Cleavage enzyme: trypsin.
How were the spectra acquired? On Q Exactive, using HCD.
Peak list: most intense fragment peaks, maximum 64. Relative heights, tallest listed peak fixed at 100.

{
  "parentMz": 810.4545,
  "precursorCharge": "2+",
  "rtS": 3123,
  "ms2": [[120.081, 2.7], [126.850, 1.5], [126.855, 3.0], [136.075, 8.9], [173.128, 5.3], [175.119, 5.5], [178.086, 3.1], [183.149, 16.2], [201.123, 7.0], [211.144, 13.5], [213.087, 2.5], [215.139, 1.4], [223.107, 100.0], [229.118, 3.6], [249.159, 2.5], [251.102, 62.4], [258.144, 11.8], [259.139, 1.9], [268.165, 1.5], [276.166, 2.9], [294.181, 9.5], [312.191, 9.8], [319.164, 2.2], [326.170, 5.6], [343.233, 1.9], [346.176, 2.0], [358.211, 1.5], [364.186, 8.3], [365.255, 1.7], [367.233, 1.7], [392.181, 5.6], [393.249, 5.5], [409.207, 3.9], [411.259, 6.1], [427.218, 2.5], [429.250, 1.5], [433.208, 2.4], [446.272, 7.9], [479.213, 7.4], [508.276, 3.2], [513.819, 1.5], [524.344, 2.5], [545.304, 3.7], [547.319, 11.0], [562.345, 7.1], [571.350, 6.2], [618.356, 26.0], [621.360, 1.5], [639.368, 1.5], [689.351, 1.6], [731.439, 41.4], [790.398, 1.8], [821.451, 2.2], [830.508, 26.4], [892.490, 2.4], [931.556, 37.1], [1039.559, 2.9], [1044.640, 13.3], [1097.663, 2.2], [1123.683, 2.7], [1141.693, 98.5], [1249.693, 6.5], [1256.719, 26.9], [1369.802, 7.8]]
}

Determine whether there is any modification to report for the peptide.
No modification to report.

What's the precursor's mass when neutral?
Take the m/z, subtract 1.00728, multiply what remains by 2, and you get 1618.894 Da.

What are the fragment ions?
y1 +R 175.119, y2 +T 276.166, y4 +GI 446.272, y5 +T 547.319, y6 +A 618.356, y7 +L 731.439, y8 +V 830.508, y9 +T 931.556, y10 +L 1044.640, y11 +P 1141.693, y11 2+ 571.350, y12 +D 1256.719, y13 +L 1369.802, b2 +SY 251.102, b3 +L 364.186, b4 +D 479.213, b6 +PL 689.351, b7 +T 790.398, y2-NH3 259.139, y10-H2O 2+ 513.819, y11-H2O 1123.683, y11-H2O 2+ 562.345, b3-H2O 346.176, a2 223.107, int. PL-CO 183.149, int. PL 211.144, int. DP 213.087, int. LT 215.139, int. LD 229.118, int. PLT-H2O 294.181, int. PLT 312.191, int. LDP 326.170, int. YLD 392.181, int. PLTV 411.259, int. DPLT 427.218, int. PLTVL 524.344, imm. Y 136.075

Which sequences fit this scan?
SYLDPLTVLATGITR, confident
Likely co-fragmented peptide: SLGLPLFAYLGGVQGK/2 at m/z 810.46, with b2 201.123, b3 258.144, y6 545.304, y8 821.451, y9 892.490, y10 1039.559, y12 1249.693